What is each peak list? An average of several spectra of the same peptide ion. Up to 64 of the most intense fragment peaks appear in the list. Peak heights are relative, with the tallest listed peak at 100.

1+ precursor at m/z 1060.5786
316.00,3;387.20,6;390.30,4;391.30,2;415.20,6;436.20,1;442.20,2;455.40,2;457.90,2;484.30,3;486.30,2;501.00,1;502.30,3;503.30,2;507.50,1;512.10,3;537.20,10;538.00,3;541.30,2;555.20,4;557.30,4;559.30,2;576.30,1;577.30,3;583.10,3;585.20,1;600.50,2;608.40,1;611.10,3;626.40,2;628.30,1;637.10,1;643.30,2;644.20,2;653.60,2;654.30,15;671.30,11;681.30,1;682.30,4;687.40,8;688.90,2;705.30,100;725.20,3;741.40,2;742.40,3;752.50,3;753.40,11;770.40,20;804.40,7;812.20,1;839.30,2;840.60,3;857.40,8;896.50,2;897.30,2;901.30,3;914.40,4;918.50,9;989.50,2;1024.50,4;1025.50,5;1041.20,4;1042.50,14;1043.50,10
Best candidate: AANVPAFVSGK
Reliability: 99%
Calculated mass: 1059.5713 Da
Matched intensity: 55%
Bond coverage: 7 of 10
Source protein: DNA-binding protein HU-alpha (hupA, P0ACF0)
Residues the ladder does not order: P5-A6, G10-K11
Identified fragments: y5 = 537.20; b7-NH3 = 654.30; b7 = 671.30; y7 = 705.30; b8 = 770.40; y8 = 804.40; b9 = 857.40; y9 = 918.50; parent-H2O = 1042.50

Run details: Organism: Escherichia coli. Peptides were fragmented with CID. Fragments were measured at unit resolution, so match them within 0.5 m/z.